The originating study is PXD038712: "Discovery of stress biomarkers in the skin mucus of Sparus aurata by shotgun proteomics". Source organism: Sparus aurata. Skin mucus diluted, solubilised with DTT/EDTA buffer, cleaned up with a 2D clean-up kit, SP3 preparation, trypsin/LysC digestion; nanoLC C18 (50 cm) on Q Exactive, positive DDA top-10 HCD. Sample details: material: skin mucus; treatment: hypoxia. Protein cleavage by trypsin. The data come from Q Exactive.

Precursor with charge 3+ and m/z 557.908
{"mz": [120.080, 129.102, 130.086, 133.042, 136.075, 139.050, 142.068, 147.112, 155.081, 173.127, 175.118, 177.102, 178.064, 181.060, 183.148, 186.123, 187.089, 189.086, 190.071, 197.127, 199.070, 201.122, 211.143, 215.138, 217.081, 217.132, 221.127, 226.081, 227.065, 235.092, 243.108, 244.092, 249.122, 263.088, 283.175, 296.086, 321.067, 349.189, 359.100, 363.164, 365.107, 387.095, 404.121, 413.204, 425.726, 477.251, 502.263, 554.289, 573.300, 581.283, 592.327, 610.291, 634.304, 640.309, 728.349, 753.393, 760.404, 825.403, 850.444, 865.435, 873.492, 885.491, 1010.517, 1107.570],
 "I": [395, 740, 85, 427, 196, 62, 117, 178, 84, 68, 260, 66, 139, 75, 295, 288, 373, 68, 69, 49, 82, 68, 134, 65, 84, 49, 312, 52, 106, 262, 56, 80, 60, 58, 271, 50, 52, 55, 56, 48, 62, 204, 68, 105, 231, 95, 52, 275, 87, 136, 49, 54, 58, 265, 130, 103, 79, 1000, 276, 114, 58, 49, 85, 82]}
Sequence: EDC[+57.0215]C[+57.0215]PGKPFC[+57.0215]VFR
Assignment confidence: almost certain, 99%
PTMs: carbamidomethylation on C3, carbamidomethylation on C4 and carbamidomethylation on C10
Share of listed intensity explained: 38%
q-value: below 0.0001
From protein: Leucine--tRNA ligase, cytoplasmic (LARS1, A0A671UWT6)
Protein positions: 1060-1072
Order not shown by the fragments: E1-C3, C10-F12
Matched peaks:
- Imm-F, 120.080
- Imm-C(cam), 133.042
- y1, 175.118
- a2, 217.081
- b2-H2O, 227.065
- PGK internal, 283.175
- b3-H2O, 387.095
- y6++, 413.204
- y7++, 477.251
- y9++, 554.289
- y4, 581.283
- y10++, 634.304
- y5, 728.349
- y6, 825.403
- y8, 1010.517
- y9, 1107.570
Likely interfering peptide: MMPIYQAMK (2+), giving y1 147.112, b2 263.088, y3 349.189, y5 640.309, y6 753.393, y7 850.444